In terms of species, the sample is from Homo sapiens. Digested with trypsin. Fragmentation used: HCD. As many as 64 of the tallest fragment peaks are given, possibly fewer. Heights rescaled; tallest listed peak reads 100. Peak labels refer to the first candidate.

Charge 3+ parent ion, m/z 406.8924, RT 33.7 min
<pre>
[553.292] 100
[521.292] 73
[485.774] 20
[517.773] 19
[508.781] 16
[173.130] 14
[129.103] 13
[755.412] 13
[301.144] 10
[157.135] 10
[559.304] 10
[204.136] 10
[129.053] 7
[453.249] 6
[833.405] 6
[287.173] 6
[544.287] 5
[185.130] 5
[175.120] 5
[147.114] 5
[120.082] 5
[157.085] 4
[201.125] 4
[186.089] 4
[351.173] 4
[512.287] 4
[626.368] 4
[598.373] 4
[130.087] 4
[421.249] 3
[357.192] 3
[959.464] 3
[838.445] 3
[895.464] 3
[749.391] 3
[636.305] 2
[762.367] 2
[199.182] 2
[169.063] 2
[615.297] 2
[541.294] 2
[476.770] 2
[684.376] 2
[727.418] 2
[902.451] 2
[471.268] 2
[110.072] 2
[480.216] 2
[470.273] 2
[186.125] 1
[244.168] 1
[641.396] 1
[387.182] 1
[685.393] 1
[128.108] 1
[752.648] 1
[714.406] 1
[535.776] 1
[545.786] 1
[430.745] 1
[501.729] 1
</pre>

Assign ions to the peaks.
147.114 y1 +K, 204.136 y2 +G, 351.173 y3 +M[Oxidation], 480.216 y4 +E, 636.305 y6 +GV, 749.391 y7 +L, 453.249 y8^2 +R, 517.773 y9^2 +E, 553.292 y10^2 +A, 185.130 b2 +IA, 470.273 b4 +ER, 129.103 y1-H2O, 130.087 y1-NH3, 186.125 y2-H2O, 287.173 y3-CH4SO, 685.393 y7-CH4SO, 421.249 y8-CH4SO^2, 485.774 y9-CH4SO^2, 521.292 y10-CH4SO^2, 544.287 y10-H2O^2, 157.135 a2, 357.192 AER internal

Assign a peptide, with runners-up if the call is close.
IAERLGVEM[Oxidation]GK
ID confidence: secure
Alternatives: -